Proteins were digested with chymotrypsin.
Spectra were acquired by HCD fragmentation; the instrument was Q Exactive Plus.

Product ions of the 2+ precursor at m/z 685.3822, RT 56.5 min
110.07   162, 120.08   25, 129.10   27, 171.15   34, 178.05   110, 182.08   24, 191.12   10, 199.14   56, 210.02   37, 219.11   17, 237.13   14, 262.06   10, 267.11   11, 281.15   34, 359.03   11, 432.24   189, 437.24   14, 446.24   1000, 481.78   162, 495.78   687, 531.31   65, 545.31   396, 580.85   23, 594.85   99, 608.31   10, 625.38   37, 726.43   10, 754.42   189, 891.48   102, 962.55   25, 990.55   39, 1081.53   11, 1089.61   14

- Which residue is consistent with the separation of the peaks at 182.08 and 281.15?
  The gap comes to 99.07. The residue that fits is valine (V), residue mass 99.07.

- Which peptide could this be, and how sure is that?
  ARQIGVEHVVVY
Estimated probability: 99%

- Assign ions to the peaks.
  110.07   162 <immonium H>, 120.08   25 <?>, 129.10   27 <?>, 171.15   34 <internal-VV-CO>, 178.05   110 <?>, 182.08   24 <y1>, 191.12   10 <?>, 199.14   56 <internal-VV>, 210.02   37 <?>, 219.11   17 <?>, 237.13   14 <internal-HV>, 262.06   10 <?>, 267.11   11 <internal-EH>, 281.15   34 <y2>, 359.03   11 <?>, 432.24   189 <?>, 437.24   14 <b8-H2O++>, 446.24   1000 <b8++>, 481.78   162 <?>, 495.78   687 <b9++>, 531.31   65 <?>, 545.31   396 <b10++>, 580.85   23 <?>, 594.85   99 <b11++>, 608.31   10 <?>, 625.38   37 <b6>, 726.43   10 <a7>, 754.42   189 <b7>, 891.48   102 <b8>, 962.55   25 <a9>, 990.55   39 <b9>, 1081.53   11 <?>, 1089.61   14 <b10>

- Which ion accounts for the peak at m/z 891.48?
  It is b8 at m/z 891.48: the first 8 residues (ARQIGVEH), charge 1+.

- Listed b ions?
  b6, b7, b8, b9, b10 and b11.

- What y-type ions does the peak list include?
  y1 and y2.

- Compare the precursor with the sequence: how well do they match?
  The mass error is -1.1 ppm, as the calculated m/z is 685.3830.